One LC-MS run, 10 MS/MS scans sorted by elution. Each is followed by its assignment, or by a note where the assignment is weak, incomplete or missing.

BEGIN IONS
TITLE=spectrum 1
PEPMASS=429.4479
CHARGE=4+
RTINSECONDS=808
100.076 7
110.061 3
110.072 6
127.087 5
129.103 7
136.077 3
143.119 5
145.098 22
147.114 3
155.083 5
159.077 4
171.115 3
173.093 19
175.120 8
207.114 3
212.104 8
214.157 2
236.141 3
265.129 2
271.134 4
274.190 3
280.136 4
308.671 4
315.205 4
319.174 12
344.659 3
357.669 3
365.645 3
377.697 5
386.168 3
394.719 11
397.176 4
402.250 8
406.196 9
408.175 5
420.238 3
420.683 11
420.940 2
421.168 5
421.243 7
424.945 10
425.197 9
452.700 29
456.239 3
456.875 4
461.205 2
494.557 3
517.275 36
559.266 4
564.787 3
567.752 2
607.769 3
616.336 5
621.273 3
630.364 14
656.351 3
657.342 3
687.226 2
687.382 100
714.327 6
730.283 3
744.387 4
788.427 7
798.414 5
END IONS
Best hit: AYVAGEFKPGGGSHSGR plus a calcium ion in place of two protons (+37.947 Da), site not determined
Confidence in the match: 0.35
Peaks accounted for: Imm-H (110.072) | Imm-Y (136.077) | y(1)+ (175.120) | a(2)+ (207.114) | PGG internal (212.104) | y(9)+++ (271.134) | y(3)+ (319.174) | y(8)++ (357.669) | y(9)++ (406.196) | p-H2O++++ (424.945) | p-H2O++++ iso1 (425.197) | b(8)++ (452.700) | y(14)+++ (461.205) | b(13)-H2O++ (621.273) | y(8)+ (714.327)

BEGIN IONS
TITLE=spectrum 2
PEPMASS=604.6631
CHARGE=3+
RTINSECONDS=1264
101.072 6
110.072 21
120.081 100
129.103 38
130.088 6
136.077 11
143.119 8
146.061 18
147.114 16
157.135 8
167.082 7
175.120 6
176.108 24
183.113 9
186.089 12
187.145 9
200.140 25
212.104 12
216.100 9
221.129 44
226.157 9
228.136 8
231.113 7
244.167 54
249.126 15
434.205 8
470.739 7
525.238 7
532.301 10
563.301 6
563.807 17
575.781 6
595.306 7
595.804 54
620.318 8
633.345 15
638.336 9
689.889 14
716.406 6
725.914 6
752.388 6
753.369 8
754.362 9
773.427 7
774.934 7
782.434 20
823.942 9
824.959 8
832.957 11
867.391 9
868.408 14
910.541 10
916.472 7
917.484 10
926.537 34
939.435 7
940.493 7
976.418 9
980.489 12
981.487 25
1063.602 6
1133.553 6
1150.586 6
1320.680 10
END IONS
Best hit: FTNALTTHP(ox)VTGQALPK
Confidence in the match: 0.35
Other contenders: FTNALTTH(ox)PVTGQALPK (prob. 0.35)
Peaks accounted for, taking the likeliest candidate: Imm-Q (101.072) | Imm-H (110.072) | Imm-F (120.081) | y(1)-H2O+ (129.103) | y(1)-NH3+ (130.088) | y(1)+ (147.114) | NA internal (186.089) | TN internal (216.100) | a(2)+ (221.129) | y(2)-H2O+ (226.157) | b(2)-H2O+ (231.113) | y(2)+ (244.167) | b(2)+ (249.126) | b(4)+ (434.205) | y(10)++ (532.301) | y(12)++ (633.345) | y(13)++ (689.889) | y(14)-H2O++ (716.406) | y(15)-H2O++ (773.427) | y(15)++ (782.434) | y(16)-H2O++ (823.942) | y(16)++ (832.957) | y(9)+ (926.537) | b(9)-H2O+ (981.487) | y(10)+ (1063.602)

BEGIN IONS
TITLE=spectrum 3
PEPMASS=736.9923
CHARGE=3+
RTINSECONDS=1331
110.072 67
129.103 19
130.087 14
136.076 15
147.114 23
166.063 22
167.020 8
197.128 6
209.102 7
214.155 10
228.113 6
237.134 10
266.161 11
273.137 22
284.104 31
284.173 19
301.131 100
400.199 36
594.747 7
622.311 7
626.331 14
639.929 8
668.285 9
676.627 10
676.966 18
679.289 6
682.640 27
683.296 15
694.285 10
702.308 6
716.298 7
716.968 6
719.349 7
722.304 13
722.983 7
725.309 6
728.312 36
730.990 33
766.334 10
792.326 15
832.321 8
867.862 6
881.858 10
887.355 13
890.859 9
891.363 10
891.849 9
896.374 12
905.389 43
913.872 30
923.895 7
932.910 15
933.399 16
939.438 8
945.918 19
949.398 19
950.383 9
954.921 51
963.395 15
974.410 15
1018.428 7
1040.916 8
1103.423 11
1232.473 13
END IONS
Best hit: YHVYDETIPNPTDENVHK plus a calcium ion in place of two protons (+37.947 Da), site not determined
Confidence in the match: 0.40
Peaks accounted for: Imm-H (110.072) | y(1)-H2O+ (129.103) | y(1)-NH3+ (130.087) | Imm-Y (136.076) | y(1)+ (147.114) | HV internal (237.134) | y(2)-H2O+ (266.161) | a(2)+ (273.137) | y(2)+ (284.173) | b(2)+ (301.131) | b(3)+ (400.199) | y(5)+ (626.331) | y(17)+++ (682.640) | p-H2O+++ (730.990) | y(13)++ (766.334) | b(13)++ (792.326) | y(15)-H2O++ (896.374) | y(15)++ (905.389) | b(15)++ (913.872) | y(16)-H2O++ (945.918) | y(16)++ (954.921) | b(16)++ (963.395)

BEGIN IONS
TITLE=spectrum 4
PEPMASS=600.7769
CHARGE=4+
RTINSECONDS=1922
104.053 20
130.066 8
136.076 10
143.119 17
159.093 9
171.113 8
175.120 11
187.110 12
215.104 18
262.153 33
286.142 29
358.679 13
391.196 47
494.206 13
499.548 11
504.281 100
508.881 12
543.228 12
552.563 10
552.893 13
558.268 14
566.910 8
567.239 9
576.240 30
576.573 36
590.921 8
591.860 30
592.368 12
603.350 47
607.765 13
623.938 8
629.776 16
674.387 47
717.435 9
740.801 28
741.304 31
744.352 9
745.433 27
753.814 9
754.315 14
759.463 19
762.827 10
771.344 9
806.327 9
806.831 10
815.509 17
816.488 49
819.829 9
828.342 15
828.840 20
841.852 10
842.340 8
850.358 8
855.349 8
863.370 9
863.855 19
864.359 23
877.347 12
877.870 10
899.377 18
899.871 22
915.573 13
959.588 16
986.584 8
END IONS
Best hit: TGRNEWANNVGGETMAAVIESR with a potassium ion in place of a proton (+37.956 Da) (unlocalised)
Confidence in the match: 0.90
Peaks accounted for: Imm-M (104.053) | AV-CO internal (143.119) | Imm-W (159.093) | AV internal (171.113) | y(1)+ (175.120) | y(2)+ (262.153) | y(3)+ (391.196) | y(4)+ (504.281) | b(5)+ (558.268) | y(5)+ (603.350) | y(12)++ (629.776) | y(6)+ (674.387) | b(6)+ (744.352) | b(14)-H2O++ (753.814) | b(14)-H2O++ iso1 (754.315) | b(14)++ (762.827) | b(15)-NH3++ (819.829) | b(15)++ (828.342) | b(15)++ iso1 (828.840) | b(16)-NH3++ (855.349) | b(16)++ (863.855) | b(16)++ iso1 (864.359) | b(17)++ (899.377) | b(17)++ iso1 (899.871)

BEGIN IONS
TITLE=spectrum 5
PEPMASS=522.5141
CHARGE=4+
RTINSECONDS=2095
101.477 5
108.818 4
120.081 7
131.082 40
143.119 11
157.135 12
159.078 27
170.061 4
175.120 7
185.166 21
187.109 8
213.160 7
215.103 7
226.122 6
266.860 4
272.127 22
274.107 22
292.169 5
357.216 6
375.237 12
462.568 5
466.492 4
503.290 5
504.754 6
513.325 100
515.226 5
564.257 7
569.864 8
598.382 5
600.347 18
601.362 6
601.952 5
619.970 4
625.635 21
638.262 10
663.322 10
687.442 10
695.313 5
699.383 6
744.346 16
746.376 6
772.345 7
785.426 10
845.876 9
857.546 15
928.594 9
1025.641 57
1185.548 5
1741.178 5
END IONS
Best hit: VLALFSKDMLESDPQISR, carrying a potassium ion in place of a proton (+37.956 Da) at an undetermined site
Confidence in the match: 0.90
Peaks accounted for: Imm-F (120.081) | y(1)+ (175.120) | a(2)+ (185.166) | b(2)+ (213.160) | y(5)-NH3++ (292.169) | y(3)+ (375.237) | y(4)+ (503.290) | y(13)+++ (515.226) | y(14)+++ (564.257) | y(5)+ (600.347) | y(15)+++ (601.952) | y(16)+++ (625.635) | y(17)+++ (663.322) | b(13)++ (744.346) | y(13)++ (772.345) | y(14)++ (845.876)

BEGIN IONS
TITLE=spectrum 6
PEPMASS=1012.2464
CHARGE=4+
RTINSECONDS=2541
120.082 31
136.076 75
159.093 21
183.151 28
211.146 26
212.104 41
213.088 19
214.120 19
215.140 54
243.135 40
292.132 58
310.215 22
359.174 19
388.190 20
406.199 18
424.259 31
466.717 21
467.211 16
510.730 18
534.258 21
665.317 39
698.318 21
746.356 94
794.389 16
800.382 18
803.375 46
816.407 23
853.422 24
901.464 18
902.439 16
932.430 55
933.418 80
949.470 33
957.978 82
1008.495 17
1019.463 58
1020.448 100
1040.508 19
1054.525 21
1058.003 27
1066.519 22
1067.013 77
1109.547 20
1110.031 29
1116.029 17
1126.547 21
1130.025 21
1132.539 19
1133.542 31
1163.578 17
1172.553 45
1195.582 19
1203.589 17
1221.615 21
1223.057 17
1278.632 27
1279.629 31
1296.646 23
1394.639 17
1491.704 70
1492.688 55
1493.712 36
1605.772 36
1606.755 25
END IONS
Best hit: EIYQPWHTFKDNVGISTDPIVNPN(deam)FISPHNFMMR
Confidence in the match: 0.75
Other contenders: EIYQPWHTFKDNVGISTDPIVNPNFISPHN(deam)FMMR (prob. 0.05)
Peaks accounted for, taking the likeliest candidate: Imm-F (120.082) | Imm-Y (136.076) | Imm-W (159.093) | PI-CO internal (183.151) | PI internal (211.146) | NP internal (212.104) | DP internal (213.088) | NV internal (214.120) | a(2)+ (215.140) | b(2)+ (243.135) | YQ internal (292.132) | PIV internal (310.215) | b(3)-H2O+ (388.190) | b(3)+ (406.199) | PIVN internal (424.259) | y(7)++ (466.717) | b(4)+ (534.258) | y(5)+ (698.318) | y(12)++ (746.356) | b(6)-NH3+ (800.382) | y(13)++ (803.375) | y(7)+ (932.430) | b(16)-H2O++ (949.470) | y(16)++ (957.978) | y(8)+ (1019.463) | b(18)-NH3++ (1058.003) | b(18)++ (1066.519) | y(19)++ (1109.547) | y(9)+ (1132.539) | y(10)+ (1279.629) | y(11)+ (1394.639) | y(12)+ (1491.704) | y(13)+ (1605.772) | y(28)-NH3++ (1606.755)

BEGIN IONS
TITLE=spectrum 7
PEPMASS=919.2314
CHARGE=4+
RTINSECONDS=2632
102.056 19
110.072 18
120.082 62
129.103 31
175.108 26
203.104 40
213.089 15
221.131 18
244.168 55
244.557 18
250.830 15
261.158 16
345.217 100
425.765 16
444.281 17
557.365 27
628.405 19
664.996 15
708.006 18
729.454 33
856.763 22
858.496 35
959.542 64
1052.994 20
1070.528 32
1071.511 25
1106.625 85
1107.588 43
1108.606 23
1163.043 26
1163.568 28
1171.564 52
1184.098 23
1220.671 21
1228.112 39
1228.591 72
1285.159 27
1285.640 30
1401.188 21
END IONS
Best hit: TTPEGSIKPFEGKPEP(ox)GDLESELLFTETALVTPK
Confidence in the match: 0.30
Peaks accounted for: Imm-E (102.056) | Imm-F (120.082) | y(1)-H2O+ (129.103) | a(2)+ (175.108) | b(2)+ (203.104) | y(2)+ (244.168) | y(3)+ (345.217) | y(4)+ (444.281) | y(5)+ (557.365) | y(6)+ (628.405) | y(7)+ (729.454) | b(24)+++ (856.763) | y(8)+ (858.496) | y(9)+ (959.542) | y(10)+ (1106.625) | b(22)-NH3++ (1163.043) | b(22)++ (1171.564) | b(23)++ (1228.112)

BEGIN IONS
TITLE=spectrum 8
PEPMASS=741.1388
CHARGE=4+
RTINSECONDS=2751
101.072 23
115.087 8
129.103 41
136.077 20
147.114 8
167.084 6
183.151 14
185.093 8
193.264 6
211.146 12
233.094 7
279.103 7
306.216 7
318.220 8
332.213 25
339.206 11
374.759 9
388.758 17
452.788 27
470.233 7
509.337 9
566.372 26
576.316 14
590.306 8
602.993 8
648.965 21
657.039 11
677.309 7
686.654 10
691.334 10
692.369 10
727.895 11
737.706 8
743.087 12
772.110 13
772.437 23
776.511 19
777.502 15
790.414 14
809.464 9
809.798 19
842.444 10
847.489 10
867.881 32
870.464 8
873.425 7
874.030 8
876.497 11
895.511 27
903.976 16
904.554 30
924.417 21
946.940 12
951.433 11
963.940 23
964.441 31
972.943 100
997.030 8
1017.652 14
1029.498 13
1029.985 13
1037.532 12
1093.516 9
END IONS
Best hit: LGAKPVPLQLPIGSEDNFTGVVDMIQGK with a potassium ion in place of a proton (+37.956 Da) (unlocalised)
Confidence in the match: 0.40
Peaks accounted for: Imm-Q (101.072) | y(1)-H2O+ (129.103) | y(1)+ (147.114) | PL-CO internal (183.151) | PL internal (211.146) | b(7)++ (332.213) | PLQ internal (339.206) | b(8)++ (388.758) | b(9)++ (452.788) | b(10)++ (509.337) | b(6)+ (566.372) | y(5)+ (576.316) | y(6)+ (691.334) | b(8)+ (776.511) | y(7)+ (790.414) | y(16)++ (867.881) | b(9)+ (904.554) | y(17)++ (924.417) | y(18)-H2O++ (963.940) | y(18)-NH3++ (964.441) | y(18)++ (972.943) | b(10)+ (1017.652) | y(19)++ (1029.498) | y(20)++ (1093.516)

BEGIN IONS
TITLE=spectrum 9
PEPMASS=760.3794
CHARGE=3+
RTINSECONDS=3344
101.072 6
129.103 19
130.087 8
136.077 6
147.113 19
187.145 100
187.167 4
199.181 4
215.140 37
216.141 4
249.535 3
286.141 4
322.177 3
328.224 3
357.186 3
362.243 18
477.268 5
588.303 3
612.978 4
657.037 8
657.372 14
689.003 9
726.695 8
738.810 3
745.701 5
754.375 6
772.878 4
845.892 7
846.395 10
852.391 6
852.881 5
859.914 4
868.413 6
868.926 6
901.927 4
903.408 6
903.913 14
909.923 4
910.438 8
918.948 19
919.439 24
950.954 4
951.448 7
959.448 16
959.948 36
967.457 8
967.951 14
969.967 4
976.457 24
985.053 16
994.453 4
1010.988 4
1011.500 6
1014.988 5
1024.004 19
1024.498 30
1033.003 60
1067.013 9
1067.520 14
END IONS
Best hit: TLLDTGFQLLQYLEEDSKK, carrying a calcium ion in place of two protons (+37.947 Da) at an undetermined site
Confidence in the match: 0.40
Peaks accounted for: Imm-Q (101.072) | y(1)-H2O+ (129.103) | y(1)-NH3+ (130.087) | Imm-Y (136.077) | y(1)+ (147.113) | a(2)+ (187.145) | b(2)+ (215.140) | b(2)+ iso1 (216.141) | b(3)+ (328.224) | y(3)+ (362.243) | y(4)+ (477.268) | y(5)-H2O+ (588.303) | y(17)+++ (689.003) | y(18)+++ (726.695) | p-H2O+++ (754.375) | y(14)-NH3++ (859.914) | y(14)++ (868.413) | y(15)-NH3++ (910.438) | y(15)++ (918.948) | y(16)-H2O++ (967.457) | y(16)-NH3++ (967.951) | y(16)++ (976.457) | y(17)-H2O++ (1024.004) | y(17)-NH3++ (1024.498) | y(17)++ (1033.003) | b(18)++ (1067.013) | b(18)++ iso1 (1067.520)

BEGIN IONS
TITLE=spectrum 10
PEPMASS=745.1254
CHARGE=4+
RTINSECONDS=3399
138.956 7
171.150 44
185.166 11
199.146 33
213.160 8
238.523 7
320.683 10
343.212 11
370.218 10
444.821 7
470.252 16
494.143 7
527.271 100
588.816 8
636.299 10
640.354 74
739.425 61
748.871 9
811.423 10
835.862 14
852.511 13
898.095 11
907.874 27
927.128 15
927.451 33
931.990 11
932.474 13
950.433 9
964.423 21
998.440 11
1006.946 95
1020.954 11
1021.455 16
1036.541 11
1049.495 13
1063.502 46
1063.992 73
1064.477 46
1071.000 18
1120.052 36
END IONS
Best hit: VVSGYAAEEIVNAAEEVGADLIVLGTHGR with a potassium ion in place of a proton (+37.956 Da); the site is not settled
Confidence in the match: 0.40
Peaks accounted for: a(2)+ (171.150) | IV-CO internal (185.166) | b(2)+ (199.146) | IV internal (213.160) | y(6)++ (320.683) | y(7)++ (370.218) | y(4)+ (470.252) | y(5)+ (527.271) | y(6)+ (640.354) | y(7)+ (739.425) | y(8)+ (852.511) | y(27)+++ (927.128) | y(20)++ (1036.541)

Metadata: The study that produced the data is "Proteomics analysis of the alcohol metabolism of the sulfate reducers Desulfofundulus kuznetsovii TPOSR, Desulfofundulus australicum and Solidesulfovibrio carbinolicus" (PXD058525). Experimental condition: material: cells; genotype: wild type; treatment: electron donor: methanol; dose: 20 mM; medium: sulfate basal medium with cobalt and vitamin B12; time: mid-exponential phase. The digestion used trypsin. MS/MS on Orbitrap Exploris 480, fragmentation by HCD.